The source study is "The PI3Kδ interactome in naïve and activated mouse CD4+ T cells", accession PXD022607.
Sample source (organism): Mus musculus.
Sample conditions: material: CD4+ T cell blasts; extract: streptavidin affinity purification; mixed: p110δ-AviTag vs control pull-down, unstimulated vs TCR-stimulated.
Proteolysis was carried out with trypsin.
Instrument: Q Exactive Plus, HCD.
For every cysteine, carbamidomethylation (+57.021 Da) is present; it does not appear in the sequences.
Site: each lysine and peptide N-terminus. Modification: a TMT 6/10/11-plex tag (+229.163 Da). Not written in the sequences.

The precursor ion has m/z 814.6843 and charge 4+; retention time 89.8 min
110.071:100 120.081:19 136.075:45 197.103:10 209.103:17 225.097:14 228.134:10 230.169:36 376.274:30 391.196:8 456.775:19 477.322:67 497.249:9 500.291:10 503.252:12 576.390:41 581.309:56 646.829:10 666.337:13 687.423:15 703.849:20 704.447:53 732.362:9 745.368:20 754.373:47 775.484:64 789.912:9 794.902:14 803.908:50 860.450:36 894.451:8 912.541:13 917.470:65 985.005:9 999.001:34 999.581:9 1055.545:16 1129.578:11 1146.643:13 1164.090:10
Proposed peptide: EENKSDMNTVLNYIFSHAQVTK [0.99]
Elemental formula: C135[13C]12H234N33[15N]3O44S; Error: -4.1 ppm; Explained intensity: 92%; Protein match: Acetyl-CoA carboxylase 1 (Acaca, Q5SWU9); Order not fixed by the main ion series: E1-D6
Explained peaks: 110.071 [immonium H] | 120.081 [immonium F] | 136.075 [immonium Y] | 197.103 [internal SH-CO] | 209.103 [internal HA] | 225.097 [internal SH] | 228.134 [internal LN] | 230.169 [intact tag] | 376.274 [y1] | 391.196 [internal LNY] | 456.775 [y6(2+)] | 477.322 [y2] | 500.291 [y7(2+)] | 576.390 [y3] | 581.309 [b6(2+)] | 646.829 [b7(2+)] | 687.423 [y4-NH3] | 703.849 [b8(2+)] | 704.447 [y4] | 745.368 [b9-H2O(2+)] | 754.373 [b9(2+)] | 775.484 [y5] | 794.902 [b10-H2O(2+)] | 803.908 [b10(2+)] | 860.450 [b11(2+)] | 912.541 [y6] | 917.470 [b12(2+)] | 999.001 [b13(2+)] | 999.581 [y7] | 1055.545 [b14(2+)] | 1146.643 [y8] | 1164.090 [b16-NH3(2+)]